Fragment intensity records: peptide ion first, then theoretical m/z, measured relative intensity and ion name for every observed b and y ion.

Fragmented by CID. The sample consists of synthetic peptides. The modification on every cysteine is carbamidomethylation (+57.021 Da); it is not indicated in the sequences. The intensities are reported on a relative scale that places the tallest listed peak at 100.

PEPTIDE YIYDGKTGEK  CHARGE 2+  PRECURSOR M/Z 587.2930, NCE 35
• 276.155,1 [y2]
• 277.155,23 [b2]
• 310.174,1 [y6++]
• 333.177,2 [y3]
• 367.688,1 [y7++]
• 434.225,5 [y4]
• 440.218,8 [b3]
• 449.219,44 [y8++]
• 505.761,13 [y9++]
• 514.240,11 [b9++]
• 555.245,58 [b4]
• 562.320,2 [y5]
• 612.266,1 [b5]
• 619.341,20 [y6]
• 734.368,22 [y7]
• 740.361,3 [b6]
• 841.409,2 [b7]
• 897.431,100 [y8]
• 898.430,28 [b8]
• 1010.515,3 [y9]
• 1027.473,8 [b9]

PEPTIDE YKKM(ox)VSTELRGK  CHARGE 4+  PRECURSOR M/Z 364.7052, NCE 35
• 147.113,1 [y1]
• 204.134,1 [y2]
• 237.163,100 [y4++]
• 251.804,5 [b6+++]
• 284.152,2 [b4++]
• 292.166,6 [b2]
• 301.685,5 [y5++]
• 333.686,4 [b5++]
• 346.187,5 [y9+++]
• 352.208,11 [y6++]
• 377.202,4 [b6++]
• 388.885,19 [y10+++]
• 395.725,25 [y7++]
• 418.229,5 [b10+++]
• 420.261,4 [b3]
• 427.726,4 [b7++]
• 431.583,17 [y11+++]
• 437.236,5 [b11+++]
• 445.259,9 [y8++]
• 473.319,5 [y4]
• 492.247,37 [b8++]
• 518.776,5 [y9++]
• 582.824,4 [y10++]
• 602.362,4 [y5]

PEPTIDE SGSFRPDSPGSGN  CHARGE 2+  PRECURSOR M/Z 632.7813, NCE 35
• 232.093,1 [b3]
• 277.114,2 [y3]
• 316.661,1 [b6++]
• 334.136,1 [y4]
• 379.161,1 [b4]
• 431.188,59 [y5]
• 443.704,1 [y9++]
• 466.217,4 [b9++]
• 494.728,6 [b10++]
• 517.239,4 [y10++]
• 518.221,19 [y6]
• 535.262,57 [b5]
• 538.244,44 [b11++]
• 560.755,6 [y11++]
• 566.755,51 [b12++]
• 589.265,2 [y12++]
• 730.300,34 [y8]
• 747.342,28 [b7]
• 834.374,100 [b8]
• 886.401,11 [y9]
• 931.427,2 [b9]
• 988.448,11 [b10]
• 1033.470,2 [y10]
• 1075.480,9 [b11]
• 1132.502,2 [b12]

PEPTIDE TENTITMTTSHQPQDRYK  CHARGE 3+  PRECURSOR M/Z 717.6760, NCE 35
• 231.098,7 [b2]
• 345.140,2 [b3]
• 403.711,1 [y6++]
• 446.188,5 [b4]
• 466.277,2 [y3]
• 559.272,5 [b5]
• 579.786,2 [y9++]
• 630.310,3 [y10++]
• 660.320,2 [b6]
• 673.306,2 [b12++]
• 680.834,10 [y11++]
• 709.363,6 [y5]
• 746.354,10 [y12++]
• 796.878,81 [y13++]
• 806.416,3 [y6]
• 853.420,32 [y14++]
• 903.944,22 [y15++]
• 960.965,100 [y16++]
• 1025.487,2 [y17++]

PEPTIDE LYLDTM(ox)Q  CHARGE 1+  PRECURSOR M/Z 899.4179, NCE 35
• 277.155,5 [b2]
• 294.112,12 [y2]
• 390.239,6 [b3]
• 395.159,29 [y3]
• 505.266,10 [b4]
• 510.186,19 [y4]
• 606.313,38 [b5]
• 623.271,63 [y5]
• 753.349,100 [b6]
• 786.334,3 [y6]

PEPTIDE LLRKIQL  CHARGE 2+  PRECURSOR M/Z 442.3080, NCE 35
• 227.175,3 [b2]
• 260.160,3 [y2]
• 312.731,3 [b5++]
• 329.224,1 [y5++]
• 376.761,8 [b6++]
• 383.277,4 [b3]
• 385.766,100 [y6++]
• 501.340,2 [y4]
• 511.371,7 [b4]
• 624.456,18 [b5]
• 657.441,5 [y5]
• 752.514,3 [b6]
• 770.525,2 [y6]

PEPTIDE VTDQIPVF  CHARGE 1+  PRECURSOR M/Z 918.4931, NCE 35
• 362.207,16 [y3]
• 444.209,9 [b4]
• 475.292,3 [y4]
• 557.293,100 [b5]
• 654.346,2 [b6]
• 718.377,1 [y6]
• 753.414,26 [b7]

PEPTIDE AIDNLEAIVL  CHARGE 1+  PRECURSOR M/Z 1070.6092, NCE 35
• 527.282,2 [b5]
• 656.325,6 [b6]
• 727.362,19 [b7]
• 840.446,70 [b8]
• 939.515,100 [b9]

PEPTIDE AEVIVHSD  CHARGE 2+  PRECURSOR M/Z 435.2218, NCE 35
• 201.087,59 [b2]
• 221.077,6 [y2]
• 300.155,28 [b3]
• 335.182,10 [y6++]
• 358.136,13 [y3]
• 399.703,3 [y7++]
• 413.239,25 [b4]
• 457.204,29 [y4]
• 512.308,6 [b5]
• 570.288,53 [y5]
• 649.367,8 [b6]
• 669.357,100 [y6]
• 736.399,1 [b7]

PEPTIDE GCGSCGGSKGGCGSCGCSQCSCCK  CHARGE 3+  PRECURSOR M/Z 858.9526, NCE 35
• 307.143,5 [y2]
• 362.113,6 [b4]
• 465.167,2 [y7++]
• 467.174,9 [y3]
• 522.144,5 [b5]
• 545.183,3 [y8++]
• 554.206,25 [y4]
• 573.693,7 [y9++]
• 579.165,4 [b6]
• 635.224,5 [b14++]
• 636.186,2 [b7]
• 653.709,19 [y10++]
• 697.225,16 [y11++]
• 714.237,37 [y5]
• 715.239,21 [b15++]
• 723.219,7 [b8]
• 725.735,15 [y12++]
• 743.750,3 [b16++]
• 805.751,13 [y13++]
• 823.765,8 [b17++]
• 834.262,4 [y14++]
• 842.295,12 [y6]
• 851.313,5 [b9]
• 908.335,8 [b10]
• 926.820,13 [y16++]
• 929.327,37 [y7]
• 931.311,23 [b19++]
• 965.356,10 [b11]
• 970.336,16 [y17++]
• 998.846,11 [y18++]
• 1027.357,46 [y19++]
• 1054.842,3 [b21++]
• 1089.358,15 [y8]
• 1107.373,49 [y20++]
• 1125.387,18 [b12]
• 1134.857,4 [b22++]
• 1146.380,22 [y9]
• 1150.889,19 [y21++]
• 1179.399,100 [y22++]
• 1182.408,8 [b13]
• 1214.873,7 [b23++]
• 1269.441,7 [b14]
• 1306.410,10 [y10]
• 1393.442,4 [y11]
• 1429.471,3 [b15]
• 1450.464,3 [y12]
• 1724.537,1 [y15]

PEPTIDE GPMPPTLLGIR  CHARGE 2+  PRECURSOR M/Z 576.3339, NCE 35
• 286.122,2 [b3]
• 345.224,2 [y3]
• 383.175,1 [b4]
• 385.250,2 [y7++]
• 433.777,100 [y8++]
• 458.309,1 [y4]
• 499.297,9 [y9++]
• 769.493,9 [y7]
• 807.443,2 [b8]
• 866.546,34 [y8]
• 997.586,3 [y9]

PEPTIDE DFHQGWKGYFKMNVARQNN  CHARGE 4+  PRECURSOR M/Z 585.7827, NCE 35
• 263.103,2 [b2]
• 266.135,2 [y4++]
• 373.838,1 [b9+++]
• 375.162,1 [y3]
• 386.164,1 [b6++]
• 400.162,6 [b3]
• 422.861,1 [b10+++]
• 450.212,3 [b7++]
• 462.231,2 [y11+++]
• 465.560,4 [b11+++]
• 473.730,4 [y8++]
• 478.722,3 [b8++]
• 481.238,2 [y12+++]
• 509.240,11 [b12+++]
• 523.937,13 [y13+++]
• 528.220,17 [b4]
• 531.263,7 [y4]
• 537.777,7 [y9++]
• 547.254,14 [b13+++]
• 560.254,8 [b9++]
• 602.300,20 [y5]
• 603.956,3 [b15+++]
• 604.970,11 [y15+++]
• 611.311,8 [y10++]
• 633.788,4 [b10++]
• 647.656,18 [y16+++]
• 655.990,7 [b16+++]
• 693.343,100 [y17+++]
• 697.836,11 [b11++]
• 698.676,24 [b17+++]
• 701.369,8 [y6]
• 721.354,53 [y12++]
• 736.690,14 [b18+++]
• 742.366,2 [y18+++]
• 763.356,12 [b12++]
• 771.321,27 [b6]
• 785.401,8 [y13++]
• 815.412,8 [y7]
• 820.377,3 [b13++]
• 869.912,1 [b14++]
• 899.416,3 [b7]
• 906.952,2 [y15++]
• 946.452,4 [y8]
• 956.437,2 [b8]
• 1039.510,2 [y17++]

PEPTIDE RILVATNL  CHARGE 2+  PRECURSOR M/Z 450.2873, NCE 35
• 132.102,7 [y1]
• 246.145,47 [y2]
• 270.192,5 [b2]
• 277.195,2 [b5++]
• 327.719,22 [b6++]
• 347.193,45 [y3]
• 383.277,29 [b3]
• 384.740,46 [b7++]
• 418.230,61 [y4]
• 482.345,95 [b4]
• 517.298,20 [y5]
• 553.382,100 [b5]
• 630.382,3 [y6]
• 654.430,80 [b6]
• 768.473,97 [b7]